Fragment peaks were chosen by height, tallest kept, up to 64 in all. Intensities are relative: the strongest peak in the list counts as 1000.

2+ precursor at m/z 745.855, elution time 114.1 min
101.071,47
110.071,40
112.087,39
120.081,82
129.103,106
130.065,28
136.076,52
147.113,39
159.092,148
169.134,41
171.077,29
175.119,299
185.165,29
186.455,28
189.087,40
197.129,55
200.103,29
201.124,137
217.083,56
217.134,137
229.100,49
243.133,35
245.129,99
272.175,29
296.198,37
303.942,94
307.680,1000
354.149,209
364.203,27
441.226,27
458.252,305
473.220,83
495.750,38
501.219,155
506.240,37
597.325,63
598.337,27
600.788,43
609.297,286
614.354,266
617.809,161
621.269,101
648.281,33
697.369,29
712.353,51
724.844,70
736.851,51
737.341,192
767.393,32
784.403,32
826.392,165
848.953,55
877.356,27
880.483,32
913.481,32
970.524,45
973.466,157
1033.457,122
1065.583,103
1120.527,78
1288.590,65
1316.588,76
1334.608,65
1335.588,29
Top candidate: C[+39.9949]LPFFNDRPWR
Confidence in the match: more likely than not
Observed mass: 1489.695 Da
Annotated peaks:
mz,ion
112.087,imm(R-NH3)
120.081,imm(F)
159.092,imm(W)
175.119,y1
217.134,internal PF-CO
229.100,a2
245.129,internal PF
354.149,b3
441.226,y3-NH3
458.252,y3
473.220,a4
495.750,y7(2+)
501.219,b4
506.240,internal PFFN
597.325,y4-NH3
609.297,y9-NH3(2+)
614.354,y4
617.809,y9(2+)
621.269,internal PFFND
648.281,b5
712.353,y5-NH3
736.851,parent-H2O(2+)
737.341,parent-NH3(2+)
826.392,y6-NH3
877.356,b7
973.466,y7-NH3
1033.457,b8
1120.527,y8-NH3
1288.590,a10
1316.588,b10

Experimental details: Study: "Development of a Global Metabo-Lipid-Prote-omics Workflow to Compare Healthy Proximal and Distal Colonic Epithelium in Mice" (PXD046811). The analysed material came from Mus musculus. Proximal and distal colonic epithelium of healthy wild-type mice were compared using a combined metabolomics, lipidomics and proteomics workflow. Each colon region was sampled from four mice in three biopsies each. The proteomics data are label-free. Sample details: genotype: wild type; health: healthy. Enzymatic digestion was performed using trypsin. The mass spectrometer used was Q Exactive HF-X, with HCD as the fragmentation method.